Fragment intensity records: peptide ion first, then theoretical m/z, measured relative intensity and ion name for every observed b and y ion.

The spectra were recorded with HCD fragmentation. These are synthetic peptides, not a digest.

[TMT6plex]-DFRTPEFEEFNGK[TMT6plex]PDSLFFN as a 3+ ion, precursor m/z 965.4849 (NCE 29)
133.061	5	y1+
280.129	11	y2+
324.687	4	b3++
345.197	21	b1+
375.211	4	b4++
427.198	2	y3+
488.258	12	b6++
561.793	3	b7++
626.314	16	b8++
648.367	2	b3+
690.835	21	b9++
749.414	2	b4+
764.370	12	b10++
821.391	11	b11++
839.393	7	y7+
849.902	4	b12++
960.472	100	y14++
975.510	3	b6+
1028.531	26	b13++
1122.578	2	b7+
1134.571	7	b15++
1178.087	5	b16++
1234.629	8	b17++
1251.621	2	b8+
1253.673	3	y9+
1275.629	4	y19++
1308.163	8	b18++
1367.716	2	y10+
1380.663	2	b9+
1381.697	2	b19++
1514.784	2	y11+

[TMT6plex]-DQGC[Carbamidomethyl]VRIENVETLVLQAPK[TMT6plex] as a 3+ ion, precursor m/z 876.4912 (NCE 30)
345.197	22	b1+
376.276	33	y1+
473.256	4	b2+
473.328	100	y2+
544.366	35	y3+
594.306	12	b8++
672.424	33	y4+
765.383	20	b11++
785.508	31	y5+
815.906	34	b12++
872.448	60	b13++
921.983	78	b14++
978.525	44	b15++
1042.554	35	b16++
1078.073	38	b17++
1142.138	10	y18++

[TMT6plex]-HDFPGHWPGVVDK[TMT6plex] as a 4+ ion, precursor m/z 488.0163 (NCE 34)
184.118	2	b1++
241.632	7	b2++
246.155	1	y2++
295.689	3	y3++
315.166	4	b3++
363.692	1	b4++
367.229	5	b1+
369.517	2	b7+++
376.276	55	y1+
401.868	1	b8+++
420.875	6	b9+++
422.260	4	y6++
460.732	49	b6++
482.256	24	b2+
491.303	100	y2+
515.300	1	y7++
553.772	37	b7++
583.830	4	y8++
590.371	29	y3+
602.298	8	b8++
629.324	13	b3+
630.809	43	b9++
660.867	2	y10++
680.343	11	b10++
689.440	1	y4+
726.377	2	b4+
746.461	3	y5+
783.399	7	b5+
843.514	6	y6+
920.458	11	b6+
1106.537	3	b7+

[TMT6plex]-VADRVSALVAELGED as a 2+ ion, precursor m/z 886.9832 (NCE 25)
329.239	4	b1+
433.193	7	y4+
515.303	19	b3+
521.316	4	b8++
562.235	4	y5+
570.851	19	b9++
606.369	11	b10++
633.273	7	y6+
670.890	67	b11++
671.404	30	b4+
727.432	78	b12++
755.943	33	b13++
770.472	19	b5+
820.464	100	b14++
1041.625	7	b8+
1140.694	15	b9+
1211.731	7	b10+
1258.664	11	y12+
1340.774	7	b11+
1444.728	4	y14+

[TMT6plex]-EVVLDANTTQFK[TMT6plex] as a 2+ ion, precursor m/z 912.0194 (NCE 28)
359.213	49	b1+
376.276	39	y1+
458.281	80	b2+
523.344	34	y2+
557.350	85	b3+
651.403	25	y3+
670.434	50	b4+
752.450	29	y4+
785.461	100	b5+
853.498	21	y5+
856.498	27	b6+
967.541	16	y6+
970.541	16	b7+
1038.578	85	y7+
1153.605	60	y8+
1266.689	45	y9+
1300.695	21	b10+
1365.758	34	y10+
1447.763	12	b11+
1464.826	20	y11+

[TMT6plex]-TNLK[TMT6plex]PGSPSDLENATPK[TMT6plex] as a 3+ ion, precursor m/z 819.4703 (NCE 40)
237.168	3	y2++
331.218	7	b1+
376.276	20	y1+
445.261	13	b2+
458.305	26	b4++
473.328	100	y2+
535.342	7	b6++
558.345	12	b3+
574.376	15	y3+
578.858	16	b7++
645.413	10	y4+
670.901	4	b9++
728.414	54	b10++
759.456	18	y5+
784.956	6	b11++
849.477	12	b12++
888.499	4	y6+
906.499	12	b13++
915.603	22	b4+
942.017	4	b14++
992.541	1	b15++
1001.583	7	y7+
1006.575	1	y15++
1069.677	2	b6+
1116.610	1	y8+
1156.709	4	b7+
1203.642	1	y9+
1300.695	6	y10+
1455.821	3	b10+
1541.801	5	y13+

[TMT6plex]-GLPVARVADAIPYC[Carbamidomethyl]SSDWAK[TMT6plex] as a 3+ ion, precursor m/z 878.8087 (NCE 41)
287.192	28	b1+
376.276	57	y1+
400.276	37	b2+
412.271	8	b6++
447.313	34	y2+
497.328	4	b3+
554.837	100	b9++
590.356	25	b10++
596.397	22	b4+
633.392	49	y3+
646.898	14	b11++
667.434	7	b5+
695.424	7	b12++
748.419	7	y4+
835.451	8	y5+
922.483	7	y6+
1001.517	6	b17++
1082.514	6	y7+
1108.668	30	b9+
1179.705	10	b10+
1342.630	6	y9+

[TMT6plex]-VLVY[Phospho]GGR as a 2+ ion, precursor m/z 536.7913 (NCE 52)
175.119	100	y1+
232.140	13	y2+
289.162	18	y3+
329.239	96	b1+
442.323	97	b2+
532.192	11	y4+
541.391	38	b3+
631.260	8	y5+
744.344	8	y6+

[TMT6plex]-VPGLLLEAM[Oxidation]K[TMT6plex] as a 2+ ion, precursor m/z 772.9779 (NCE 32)
329.239	100	b1+
376.276	8	y1+
426.291	1	b2+
483.313	2	b3+
523.311	3	y2+
594.348	7	y3+
596.397	6	b4+
608.862	14	y9++
709.481	6	b5+
723.391	7	y4+
822.565	4	b6+
836.475	6	y5+
949.559	3	y6+
951.608	5	b7+
1022.645	3	b8+
1062.643	1	y7+
1216.717	33	y9+